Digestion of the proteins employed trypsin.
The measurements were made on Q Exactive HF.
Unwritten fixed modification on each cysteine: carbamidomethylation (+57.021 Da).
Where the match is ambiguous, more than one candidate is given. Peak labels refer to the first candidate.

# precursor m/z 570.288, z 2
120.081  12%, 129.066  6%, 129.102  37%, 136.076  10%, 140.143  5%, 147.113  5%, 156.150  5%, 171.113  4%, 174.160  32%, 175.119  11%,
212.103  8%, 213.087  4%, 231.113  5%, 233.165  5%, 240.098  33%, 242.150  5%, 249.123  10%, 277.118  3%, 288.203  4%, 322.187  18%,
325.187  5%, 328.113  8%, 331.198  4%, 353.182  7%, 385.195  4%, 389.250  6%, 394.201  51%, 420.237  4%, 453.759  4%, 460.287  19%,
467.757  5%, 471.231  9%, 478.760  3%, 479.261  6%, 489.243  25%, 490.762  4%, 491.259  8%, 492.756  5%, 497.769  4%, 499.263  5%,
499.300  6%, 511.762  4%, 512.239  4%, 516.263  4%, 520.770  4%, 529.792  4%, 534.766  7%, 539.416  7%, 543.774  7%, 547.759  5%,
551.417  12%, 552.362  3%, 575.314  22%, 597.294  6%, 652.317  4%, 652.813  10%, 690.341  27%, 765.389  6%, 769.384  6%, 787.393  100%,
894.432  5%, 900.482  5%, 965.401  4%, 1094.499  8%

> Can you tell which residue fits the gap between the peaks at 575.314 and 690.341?
It works out to 115.027, which fits aspartate (D) (residue mass 115.027).

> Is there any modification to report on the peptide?
Reportable modification: yes; cyclisation to pyroglutamate on the N-terminus.

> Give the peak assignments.
175.119 [y1+] | 212.103 [a2+] | 213.087 [internal PD] | 240.098 [b2+] | 242.150 [internal QL] | 288.203 [y2+] | 325.187 [a3+] | 328.113 [internal PDD] | 353.182 [b3+] | 385.195 [y7-H2O++] | 389.250 [y3+] | 394.201 [y7++] | 460.287 [y4+] | 575.314 [y5+] | 690.341 [y6+] | 769.384 [y7-H2O+] | 787.393 [y7+] | 900.482 [y8+]

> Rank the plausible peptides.
[-17.0265]-QQLPDDATLR (high, 99%)

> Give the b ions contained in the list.
b2 and b3.

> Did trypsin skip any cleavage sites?
It has none.

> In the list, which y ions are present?
y1, y2, y3, y4, y5, y6, y7 and y8.

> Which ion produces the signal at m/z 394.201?
The peak at m/z 394.201 is assigned to y7++, which represents the last 7 residues (PDDATLR), charge 2+.